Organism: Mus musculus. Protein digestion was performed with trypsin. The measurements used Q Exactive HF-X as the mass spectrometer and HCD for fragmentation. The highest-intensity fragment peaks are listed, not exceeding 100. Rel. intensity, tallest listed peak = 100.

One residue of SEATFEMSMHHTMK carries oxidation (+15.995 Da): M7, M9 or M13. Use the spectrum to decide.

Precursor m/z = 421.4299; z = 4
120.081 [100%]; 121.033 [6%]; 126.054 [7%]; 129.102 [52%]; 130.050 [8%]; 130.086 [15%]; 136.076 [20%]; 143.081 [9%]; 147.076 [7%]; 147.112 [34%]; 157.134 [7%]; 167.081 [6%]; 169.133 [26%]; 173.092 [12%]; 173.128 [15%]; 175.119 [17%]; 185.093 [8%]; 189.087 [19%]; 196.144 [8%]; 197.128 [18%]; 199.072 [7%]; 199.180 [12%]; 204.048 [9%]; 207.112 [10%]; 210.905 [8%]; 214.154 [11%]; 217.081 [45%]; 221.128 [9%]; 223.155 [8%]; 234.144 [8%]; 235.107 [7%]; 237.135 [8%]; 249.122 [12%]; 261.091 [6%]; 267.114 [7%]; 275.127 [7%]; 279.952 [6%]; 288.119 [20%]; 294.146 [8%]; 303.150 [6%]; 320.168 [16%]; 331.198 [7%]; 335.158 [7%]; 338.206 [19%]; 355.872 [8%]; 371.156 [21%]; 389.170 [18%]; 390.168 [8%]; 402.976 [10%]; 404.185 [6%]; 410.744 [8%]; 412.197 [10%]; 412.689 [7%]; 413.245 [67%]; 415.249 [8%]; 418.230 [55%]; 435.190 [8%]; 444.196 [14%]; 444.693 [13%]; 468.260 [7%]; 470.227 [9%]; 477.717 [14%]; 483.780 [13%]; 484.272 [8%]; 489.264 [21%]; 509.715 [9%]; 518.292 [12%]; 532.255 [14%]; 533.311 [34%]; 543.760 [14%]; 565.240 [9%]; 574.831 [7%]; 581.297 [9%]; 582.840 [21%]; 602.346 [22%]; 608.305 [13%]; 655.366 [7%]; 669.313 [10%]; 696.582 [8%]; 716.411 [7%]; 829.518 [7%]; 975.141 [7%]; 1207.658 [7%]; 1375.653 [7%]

Assigned site M13: SEATFEMSMHHTM[+15.9949]K. There is a fit between y2 at 294.146, y4 at 532.255 and y5 at 669.313 and M13, and none between y2 at 294.146, y4 at 532.255 and y5 at 669.313 and M9. Take y7^2 at 444.196, y4 at 532.255 and y5 at 669.313: this evidence fits M13 and not M7.

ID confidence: very high
Peak assignments: 120.081: imm. F, 129.102: y1-18, 217.081: b2, 147.112: y1, 371.156: b4-18, 288.119: b3, 189.087: a2, 389.170: b4, 130.086: y1-17, 532.255: y4, 444.196: y7^2, 477.717: y8-64^2, 412.197: y7-64^2, 669.313: y5, 509.715: y8^2, 565.240: y9-18^2, 435.190: y7-18^2, 294.146: y2, 335.158: y5^2, 331.198: y3-64, 199.072: b2-18